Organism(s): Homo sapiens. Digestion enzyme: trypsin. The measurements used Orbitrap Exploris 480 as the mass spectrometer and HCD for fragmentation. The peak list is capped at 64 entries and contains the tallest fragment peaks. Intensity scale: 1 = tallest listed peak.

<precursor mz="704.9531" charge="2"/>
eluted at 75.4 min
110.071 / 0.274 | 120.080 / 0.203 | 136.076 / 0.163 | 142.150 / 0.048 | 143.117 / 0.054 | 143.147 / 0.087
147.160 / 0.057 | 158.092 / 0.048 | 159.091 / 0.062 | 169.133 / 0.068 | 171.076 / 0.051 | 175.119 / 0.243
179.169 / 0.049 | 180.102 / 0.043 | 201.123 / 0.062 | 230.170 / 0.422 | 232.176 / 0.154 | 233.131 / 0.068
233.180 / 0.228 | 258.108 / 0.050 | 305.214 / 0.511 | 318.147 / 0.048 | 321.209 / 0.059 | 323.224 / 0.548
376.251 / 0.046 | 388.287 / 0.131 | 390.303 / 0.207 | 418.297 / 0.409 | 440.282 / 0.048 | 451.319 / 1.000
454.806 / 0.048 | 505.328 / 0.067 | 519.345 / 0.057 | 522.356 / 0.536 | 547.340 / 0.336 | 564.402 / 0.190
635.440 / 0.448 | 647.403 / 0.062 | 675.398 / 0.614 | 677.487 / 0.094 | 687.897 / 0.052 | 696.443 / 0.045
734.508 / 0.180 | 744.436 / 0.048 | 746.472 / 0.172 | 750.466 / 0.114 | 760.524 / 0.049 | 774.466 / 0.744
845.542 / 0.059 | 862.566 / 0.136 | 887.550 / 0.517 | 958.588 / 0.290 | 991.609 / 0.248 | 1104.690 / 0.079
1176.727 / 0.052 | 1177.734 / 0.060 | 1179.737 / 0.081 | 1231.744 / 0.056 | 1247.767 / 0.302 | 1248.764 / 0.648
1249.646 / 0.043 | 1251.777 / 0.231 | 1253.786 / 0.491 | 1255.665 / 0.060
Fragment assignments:
258.108 internal-EQ
305.214 cleaved tag
390.303 a1
418.297 b1
451.319 y1
505.328 y2-NH3
519.345 a2
522.356 y2
547.340 b2
635.440 y3
647.403 a3
675.398 b3
696.443 precursor-NH3²⁺
734.508 y4
746.472 a4
774.466 b4
845.542 y5-NH3
862.566 y5
887.550 b5
958.588 b6
991.609 y6
Sequence: (tmtpro)-LEQVIAK(tmtpro)
Chance of being right: 0.95
Other candidates: none
Matched intensity: 53%; Backbone bonds with an ion: 6 of 6; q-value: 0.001; Observed mass: 1407.892 Da; Termini: one end was not made by the enzyme; Residues whose order the peaks leave open: none